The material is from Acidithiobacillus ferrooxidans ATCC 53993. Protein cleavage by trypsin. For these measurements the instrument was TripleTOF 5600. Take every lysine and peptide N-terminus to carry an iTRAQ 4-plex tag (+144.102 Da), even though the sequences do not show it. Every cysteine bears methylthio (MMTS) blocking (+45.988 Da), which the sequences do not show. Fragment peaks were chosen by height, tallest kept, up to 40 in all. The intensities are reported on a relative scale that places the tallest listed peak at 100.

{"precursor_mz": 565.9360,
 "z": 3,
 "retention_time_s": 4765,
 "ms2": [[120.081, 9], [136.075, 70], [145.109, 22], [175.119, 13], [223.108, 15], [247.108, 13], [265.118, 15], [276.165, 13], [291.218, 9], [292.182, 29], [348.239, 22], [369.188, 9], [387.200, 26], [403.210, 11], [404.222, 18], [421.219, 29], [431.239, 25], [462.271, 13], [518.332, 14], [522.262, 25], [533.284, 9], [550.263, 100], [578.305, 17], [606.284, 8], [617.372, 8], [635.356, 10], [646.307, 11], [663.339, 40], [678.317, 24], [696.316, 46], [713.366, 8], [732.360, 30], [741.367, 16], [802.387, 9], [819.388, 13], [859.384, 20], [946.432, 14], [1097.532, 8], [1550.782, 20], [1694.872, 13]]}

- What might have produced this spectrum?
  FEELSSYEYQTR
Confidence: 0.99
Close rivals: none close

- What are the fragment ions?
  120.081 (imm. F) | 136.075 (imm. Y) | 145.109 (intact tag) | 175.119 (y1) | 276.165 (y2) | 292.182 (b1) | 387.200 (y3-17) | 403.210 (b2-18) | 404.222 (y3) | 421.219 (b2) | 522.262 (a3) | 550.263 (b3) | 663.339 (b4) | 678.317 (y5-18) | 732.360 (b5-18) | 819.388 (b6-18) | 859.384 (y6) | 946.432 (y7)

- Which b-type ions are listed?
  b1, b2, b3 and b4.

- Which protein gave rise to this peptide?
  Energy-dependent translational throttle protein EttA (ettA, A0A2W1K1M4), residues 294 to 305.

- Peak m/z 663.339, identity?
  m/z 663.339 is labelled b4, which refers to the first 4 residues (FEEL), charge 1+.